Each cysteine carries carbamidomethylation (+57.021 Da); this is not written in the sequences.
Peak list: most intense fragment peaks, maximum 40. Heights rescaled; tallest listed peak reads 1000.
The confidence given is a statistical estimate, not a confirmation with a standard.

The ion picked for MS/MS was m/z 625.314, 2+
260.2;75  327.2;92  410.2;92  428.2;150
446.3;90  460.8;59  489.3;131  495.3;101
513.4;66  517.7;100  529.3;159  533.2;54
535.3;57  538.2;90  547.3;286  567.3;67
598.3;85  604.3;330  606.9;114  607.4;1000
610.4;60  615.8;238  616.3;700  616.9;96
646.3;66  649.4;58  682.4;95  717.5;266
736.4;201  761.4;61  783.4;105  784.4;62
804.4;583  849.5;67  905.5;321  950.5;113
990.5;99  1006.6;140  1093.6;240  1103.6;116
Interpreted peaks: {"y2": 260.2, "y4": 489.3, "y5": 604.3, "y6": 717.5, "y7": 804.4, "y8": 905.5, "y9": 1006.6, "y10": 1093.6, "y10(2+)": 547.3, "b5": 446.3, "b6": 533.2, "b7": 646.3, "b8": 761.4, "b10": 990.5, "b11": 1103.6, "b4-H2O": 327.2, "b5-H2O": 428.2, "p-H2O(2+)": 616.3}
Ranking:
1. GVSTTSLDNDIK [0.99]
Modifications: none | Molecular formula: C51H88N14O22 | Calculated mass: 1248.6198 Da | Explained intensity: 55%

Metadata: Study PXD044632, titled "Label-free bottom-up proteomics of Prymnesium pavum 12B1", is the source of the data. Sample source (organism): Prymnesium parvum. The sample: strain: 12B1; material: lyophilized cell pellet; extract: tryptic peptides (urea/SDS lysate). Proteolytic enzyme: trypsin. MS instrument: Orbitrap Fusion | fragmentation: CID. Expect fragment mass errors of up to 0.5 m/z.